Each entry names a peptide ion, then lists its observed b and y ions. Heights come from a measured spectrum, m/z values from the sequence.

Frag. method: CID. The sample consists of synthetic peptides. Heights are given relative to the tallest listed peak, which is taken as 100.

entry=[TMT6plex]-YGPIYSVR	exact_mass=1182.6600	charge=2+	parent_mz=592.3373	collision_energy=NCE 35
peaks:
175.119 = 25 <y1>
274.187 = 10 <y2>
319.187 = 5 <y5^2+>
361.219 = 7 <y3>
367.713 = 2 <y6^2+>
393.234 = 54 <b1>
450.255 = 41 <b2>
524.283 = 11 <y4>
547.308 = 5 <b3>
637.367 = 2 <y5>
660.392 = 95 <b4>
734.420 = 39 <y6>
791.441 = 100 <y7>
823.455 = 59 <b5>
910.487 = 59 <b6>
1009.556 = 53 <b7>

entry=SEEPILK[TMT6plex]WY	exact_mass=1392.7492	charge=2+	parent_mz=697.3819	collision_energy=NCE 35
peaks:
217.082 = 4 <b2>
346.124 = 10 <b3>
368.160 = 37 <y2>
443.177 = 2 <b4>
476.297 = 2 <y5^2+>
513.805 = 22 <b7^2+>
524.823 = 61 <y6^2+>
556.261 = 11 <b5>
589.345 = 34 <y7^2+>
606.845 = 100 <b8^2+>
653.866 = 3 <y8^2+>
669.345 = 36 <b6>
725.418 = 44 <y3>
838.502 = 26 <y4>
951.586 = 3 <y5>
1026.603 = 76 <b7>
1048.639 = 31 <y6>
1177.682 = 3 <y7>

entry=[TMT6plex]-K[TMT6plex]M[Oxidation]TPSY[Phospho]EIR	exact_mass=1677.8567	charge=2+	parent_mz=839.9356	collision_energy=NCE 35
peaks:
288.203 = 85 <y2>
417.246 = 7 <y3>
546.725 = 2 <y8^2+>
587.428 = 100 <b1>
631.816 = 1 <b6^2+>
660.275 = 11 <y4>
696.338 = 13 <b7^2+>
734.464 = 55 <b2>
747.307 = 15 <y5>
752.880 = 24 <b8^2+>
844.360 = 42 <y6>
932.564 = 3 <b4>
945.408 = 77 <y7>
1019.596 = 4 <b5>
1092.443 = 32 <y8>
1262.626 = 5 <b6>
1391.668 = 92 <b7>
1504.752 = 46 <b8>

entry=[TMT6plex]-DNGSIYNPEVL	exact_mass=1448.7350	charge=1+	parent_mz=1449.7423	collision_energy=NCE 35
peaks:
457.266 = 1 <y4>
459.240 = 2 <b2>
516.262 = 3 <b3>
603.294 = 11 <b4>
716.378 = 17 <b5>
879.441 = 30 <b6>
993.484 = 100 <b7>
1090.537 = 2 <b8>
1219.579 = 41 <b9>
1318.648 = 56 <b10>

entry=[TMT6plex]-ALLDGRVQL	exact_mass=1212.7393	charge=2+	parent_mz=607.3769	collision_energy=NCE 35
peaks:
301.207 = 11 <b1>
414.291 = 19 <b2>
428.266 = 19 <b6^2+>
477.800 = 8 <b7^2+>
515.330 = 1 <y4>
527.375 = 25 <b3>
541.830 = 26 <b8^2+>
572.352 = 100 <y5>
642.402 = 89 <b4>
687.378 = 20 <y6>
699.424 = 2 <b5>
800.462 = 12 <y7>
855.525 = 1 <b6>
913.547 = 11 <y8>

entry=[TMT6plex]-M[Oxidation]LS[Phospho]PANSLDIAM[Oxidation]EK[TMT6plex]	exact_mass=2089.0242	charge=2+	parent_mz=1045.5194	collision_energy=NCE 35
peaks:
376.276 = 3 <y1>
377.206 = 1 <b1>
657.288 = 1 <b3>
723.391 = 1 <y4>
836.475 = 5 <y5>
857.420 = 8 <y13^2+>
939.421 = 1 <b6>
951.502 = 100 <y6>
1151.618 = 2 <y8>
1254.564 = 2 <b9>
1265.661 = 1 <y9>
1433.751 = 12 <y11>
1714.763 = 1 <b13>

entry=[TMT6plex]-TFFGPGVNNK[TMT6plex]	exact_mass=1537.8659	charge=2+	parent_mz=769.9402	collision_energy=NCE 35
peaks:
331.218 = 23 <b1>
376.276 = 31 <y1>
429.256 = 8 <y6^2+>
457.766 = 3 <y7^2+>
478.286 = 48 <b2>
490.319 = 15 <y2>
531.301 = 4 <y8^2+>
604.362 = 50 <y3>
625.355 = 66 <b3>
682.376 = 58 <b4>
703.430 = 13 <y4>
760.451 = 28 <y5>
779.429 = 2 <b5>
836.450 = 15 <b6>
857.504 = 73 <y6>
914.526 = 100 <y7>
935.519 = 25 <b7>
1049.562 = 16 <b8>
1061.594 = 55 <y8>
1163.605 = 12 <b9>
1208.662 = 32 <y9>